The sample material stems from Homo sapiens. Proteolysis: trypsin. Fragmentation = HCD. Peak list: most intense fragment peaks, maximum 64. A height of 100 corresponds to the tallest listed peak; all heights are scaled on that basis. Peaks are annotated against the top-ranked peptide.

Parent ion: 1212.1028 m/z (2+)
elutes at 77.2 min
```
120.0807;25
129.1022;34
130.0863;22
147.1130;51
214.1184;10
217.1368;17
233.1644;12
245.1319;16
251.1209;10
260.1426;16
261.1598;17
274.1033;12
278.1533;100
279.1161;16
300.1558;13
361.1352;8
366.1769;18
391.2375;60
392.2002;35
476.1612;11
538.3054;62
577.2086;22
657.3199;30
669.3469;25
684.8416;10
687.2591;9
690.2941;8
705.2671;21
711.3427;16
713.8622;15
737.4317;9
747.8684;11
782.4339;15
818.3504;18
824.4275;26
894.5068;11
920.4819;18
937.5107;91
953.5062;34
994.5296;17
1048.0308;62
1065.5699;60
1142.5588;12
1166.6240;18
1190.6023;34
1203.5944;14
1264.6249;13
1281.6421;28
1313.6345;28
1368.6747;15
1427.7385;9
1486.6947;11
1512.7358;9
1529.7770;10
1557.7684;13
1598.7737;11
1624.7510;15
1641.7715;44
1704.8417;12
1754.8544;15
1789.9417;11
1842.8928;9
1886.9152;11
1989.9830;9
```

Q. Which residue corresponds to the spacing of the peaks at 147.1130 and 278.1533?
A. Between the peaks lies a gap of 131.0403, matching methionine (M), for which the residue mass is 131.0405.

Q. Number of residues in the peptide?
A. A total of 22 residues.

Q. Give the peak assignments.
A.
- y1 +K, 147.1130
- y2 +M, 278.1533
- y3 +L, 391.2375
- y4 +F, 538.3054
- y5 +M, 669.3469
- y6 +L, 782.4339
- y10, 1142.5588
- y14, 1486.6947
- y19^2+, 1048.0308
- b2 +[Carbamyl]-GL, 214.1184
- b6, 711.3427
- b7 +I, 824.4275
- b8 +I, 937.5107
- b9 +G, 994.5296
- b10 +A, 1065.5699
- b11 +T, 1166.6240
- b12 +D, 1281.6421
- b13 +S, 1368.6747
- b13^2+, 684.8416
- b15 +SG, 1512.7358
- b16 +E, 1641.7715
- b17 +L, 1754.8544
- y1-H2O, 129.1022
- y1-NH3, 130.0863
- y2-H2O, 260.1426
- b8-NH3, 920.4819
- b12-NH3, 1264.6249
- b15-H2O^2+, 747.8684
- b16-NH3, 1624.7510
- precursor-NH3^2+, 1203.5944
- internal-LM-CO, 217.1368
- internal-FL-CO, 233.1644
- internal-LM, 245.1319
- internal-MF-CO, 251.1209
- internal-FL, 261.1598
- internal-SGE, 274.1033
- internal-MF, 279.1161
- internal-GEL, 300.1558
- internal-SSGE, 361.1352
- internal-LMF, 392.2002
- immonium F, 120.0807

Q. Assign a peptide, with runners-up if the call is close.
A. [Carbamyl]-GLDPERIIGATDSSGELMFLMK
Confidence in the match: very high, 99%